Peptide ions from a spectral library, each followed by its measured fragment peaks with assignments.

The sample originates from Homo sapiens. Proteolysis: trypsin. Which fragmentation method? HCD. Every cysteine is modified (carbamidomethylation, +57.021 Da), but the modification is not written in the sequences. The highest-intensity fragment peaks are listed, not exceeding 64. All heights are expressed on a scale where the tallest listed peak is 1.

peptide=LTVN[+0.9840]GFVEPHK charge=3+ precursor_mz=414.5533
{928.4467, 1.000} y8, {381.2224, 0.964} y3,
{173.1277, 0.942}, {201.1224, 0.665},
{120.0803, 0.550} Imm-F, {370.1424, 0.440},
{235.1181, 0.405}, {288.2011, 0.384},
{609.3320, 0.351} y5, {333.1862, 0.332},
{187.1432, 0.325} a2, {175.1180, 0.306},
{215.1381, 0.298} b2, {472.2856, 0.278},
{142.1219, 0.264}, {284.1698, 0.256} y2,
{136.0751, 0.245}, {129.1017, 0.241} y1-H2O,
{492.2556, 0.239} y4-H2O, {464.7278, 0.228} y8²⁺,
{510.2642, 0.208} y4, {363.2112, 0.206} y3-H2O,
{598.2988, 0.203}, {674.3546, 0.202},
{813.4203, 0.193} y7, {183.1115, 0.187},
{387.1961, 0.184}, {534.3032, 0.176},
{147.1122, 0.170} y1, {446.2700, 0.163},
{266.1597, 0.163} y2-H2O, {152.1064, 0.158},
{320.1220, 0.153} int. N[+0.9840]GF, {585.3722, 0.146},
{229.1167, 0.136}, {359.2027, 0.132},
{617.3528, 0.127}, {910.4365, 0.126} y8-H2O,
{361.1365, 0.116}, {197.1265, 0.113} b2-H2O,
{199.1796, 0.111}, {911.4285, 0.101} y8-NH3,
{756.3953, 0.094} y6, {130.0859, 0.094} y1-NH3,
{238.1164, 0.092}, {373.1835, 0.088},
{396.2076, 0.088}, {253.1274, 0.086},
{166.0603, 0.085}, {446.1446, 0.085},
{352.6242, 0.083}, {403.2266, 0.082},
{391.1953, 0.081}, {185.1638, 0.075},
{514.2617, 0.075} y9²⁺, {782.3495, 0.075},
{629.2389, 0.074}, {435.2355, 0.072},
{364.1584, 0.072} int. EPH, {615.3072, 0.072} b6-H2O,
{658.3167, 0.071}, {169.1326, 0.071},
{559.3171, 0.070}, {349.1290, 0.070}
Est. probability: 99%

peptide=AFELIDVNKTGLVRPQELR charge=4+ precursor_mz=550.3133
{120.0807, 1.000} Imm-F, {191.1174, 0.760} a2,
{812.9579, 0.491} y14²⁺, {705.9109, 0.285} y12²⁺,
{219.1123, 0.273} b2, {584.8421, 0.233} y10²⁺,
{755.4451, 0.216} y13²⁺, {580.0023, 0.207} y15³⁺,
{288.2025, 0.199} y2, {215.1385, 0.190} int. EL-CO,
{869.5006, 0.189} y15²⁺, {542.3091, 0.173} y14³⁺,
{654.7073, 0.166}, {129.1021, 0.145},
{618.0320, 0.141} y16³⁺ 13C, {175.1186, 0.139} y1,
{199.1801, 0.138} int. LI-CO, {243.1317, 0.123} int. EL,
{591.3071, 0.120}, {478.2249, 0.117},
{648.8892, 0.115} y11²⁺, {534.3185, 0.115} y9²⁺,
{617.6977, 0.112} y16³⁺, {660.7124, 0.109} y17³⁺,
{841.4423, 0.093}, {804.4464, 0.089} y14-NH3²⁺,
{277.1179, 0.083} int. FE, {503.9666, 0.076} y13³⁺,
{603.3524, 0.075}, {187.1073, 0.072},
{602.8509, 0.070}, {348.1544, 0.070} b3,
{260.1956, 0.069}, {229.1176, 0.069} int. ID,
{147.1125, 0.068}, {249.1224, 0.066} int. FE-CO,
{197.1284, 0.062}, {110.0714, 0.061},
{102.0551, 0.060} Imm-E, {704.3964, 0.056},
{342.2029, 0.048} int. LID, {227.1741, 0.046} int. LI,
{642.3591, 0.044} y5, {812.3325, 0.044},
{169.1333, 0.043}, {136.0753, 0.042},
{201.1225, 0.042} int. ID-CO, {333.1474, 0.040},
{732.3840, 0.040}, {226.1171, 0.040} int. PQ,
{239.0941, 0.038}, {926.4000, 0.038},
{574.3298, 0.038}, {602.3512, 0.036},
{453.2341, 0.036}, {225.1213, 0.035} int. EL-H2O,
{159.1125, 0.035}, {101.0712, 0.035} Imm-Q,
{183.1118, 0.034}, {173.1289, 0.033},
{697.3982, 0.033} y12-NH3²⁺, {803.4212, 0.033},
{130.0861, 0.033}, {189.0867, 0.032}
Est. probability: 99%